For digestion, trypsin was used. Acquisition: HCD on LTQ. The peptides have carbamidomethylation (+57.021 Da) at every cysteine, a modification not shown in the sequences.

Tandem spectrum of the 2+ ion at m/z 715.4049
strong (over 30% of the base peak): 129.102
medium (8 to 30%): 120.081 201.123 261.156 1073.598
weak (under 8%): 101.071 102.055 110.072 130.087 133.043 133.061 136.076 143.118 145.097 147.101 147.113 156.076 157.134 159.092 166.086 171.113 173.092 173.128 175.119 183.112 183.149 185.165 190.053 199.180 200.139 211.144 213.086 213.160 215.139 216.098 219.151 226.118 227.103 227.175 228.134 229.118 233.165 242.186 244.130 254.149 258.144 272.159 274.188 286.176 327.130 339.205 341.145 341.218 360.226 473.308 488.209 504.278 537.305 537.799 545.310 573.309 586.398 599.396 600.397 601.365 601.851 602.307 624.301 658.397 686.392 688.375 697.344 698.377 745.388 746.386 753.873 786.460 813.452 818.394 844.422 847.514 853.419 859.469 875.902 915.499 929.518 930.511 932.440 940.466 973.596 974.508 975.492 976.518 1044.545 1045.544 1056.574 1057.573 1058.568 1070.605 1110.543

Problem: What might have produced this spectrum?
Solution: DLKPENFLLVNK
Conf.: secure, 99%

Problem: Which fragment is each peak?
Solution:
- 147.113: y1
- 261.156: y2
- 360.226: y3
- 473.308: y4
- 586.398: y5
- 847.514: y7
- 1073.598: y9
- 537.305: y9 2+
- 229.118: b2
- 697.344: b6
- 844.422: b7
- 1070.605: b9
- 129.102: y1-H2O
- 130.087: y1-NH3
- 244.130: y2-NH3
- 1056.574: y9-NH3
- 339.205: b3-H2O
- 940.466: b8-NH3
- 201.123: a2
- 341.145: internal PEN
- 102.055: imm. E
- 120.081: imm. F
- 1057.573: y9-NH3 isotope

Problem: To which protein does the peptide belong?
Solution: Calcium-dependent protein kinase 5 (CPK5, Q38871), residues 221 to 232 (other genes whose proteins hold it: 8).

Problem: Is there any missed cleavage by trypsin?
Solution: No missed cleavages.

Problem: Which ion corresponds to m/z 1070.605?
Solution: m/z 1070.605 is assigned as b9, that is, the first 9 residues (DLKPENFLL), charge 1+.

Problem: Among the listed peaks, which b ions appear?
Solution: b2, b6, b7 and b9.